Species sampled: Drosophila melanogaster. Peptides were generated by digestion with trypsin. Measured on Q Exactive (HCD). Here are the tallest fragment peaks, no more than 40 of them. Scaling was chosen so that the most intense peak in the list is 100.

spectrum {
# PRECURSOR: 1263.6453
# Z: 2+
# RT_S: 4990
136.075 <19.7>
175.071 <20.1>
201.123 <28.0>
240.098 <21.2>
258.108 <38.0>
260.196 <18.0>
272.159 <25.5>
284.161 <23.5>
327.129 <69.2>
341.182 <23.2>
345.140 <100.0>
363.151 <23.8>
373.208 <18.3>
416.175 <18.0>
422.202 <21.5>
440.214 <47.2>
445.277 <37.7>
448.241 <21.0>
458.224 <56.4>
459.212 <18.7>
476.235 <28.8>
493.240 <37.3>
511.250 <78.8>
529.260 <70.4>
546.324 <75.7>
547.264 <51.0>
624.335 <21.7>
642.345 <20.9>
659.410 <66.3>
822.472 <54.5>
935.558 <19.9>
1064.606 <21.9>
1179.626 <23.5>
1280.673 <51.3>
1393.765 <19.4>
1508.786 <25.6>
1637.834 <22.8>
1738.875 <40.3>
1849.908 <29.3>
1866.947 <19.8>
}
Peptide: SSTSIAIQTEDITDELYLTNALK, probability 0.99
Calculated mass: 2525.2748 Da | Precursor mass error: +0.5 ppm | Explained intensity: 71% | Bonds covered: 17 of 22 | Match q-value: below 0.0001 | Precursor neutral mass: 2525.276 Da | Order taken from the database: T3-S4, A6-I7, N20-A21, L22-K23
Peaks accounted for: immonium Y 136.08, b2 175.07, int(SI) 201.12, b3-H2O 258.11, y2 260.20, int(SIA) 272.16, b4-H2O 345.14, b4 363.15, int(TSIA) 373.21, y4 445.28, a5 448.24, b5-H2O 458.22, int(TEDI) 459.21, b5 476.24, b6-H2O 529.26, y5 546.32, b7-H2O 642.35, y6 659.41, y7 822.47, y8 935.56, y9 1064.61, y10 1179.63, y11 1280.67, y12 1393.77, y13 1508.79, y14 1637.83, y15 1738.88, y16-NH3 1849.91, y16 1866.95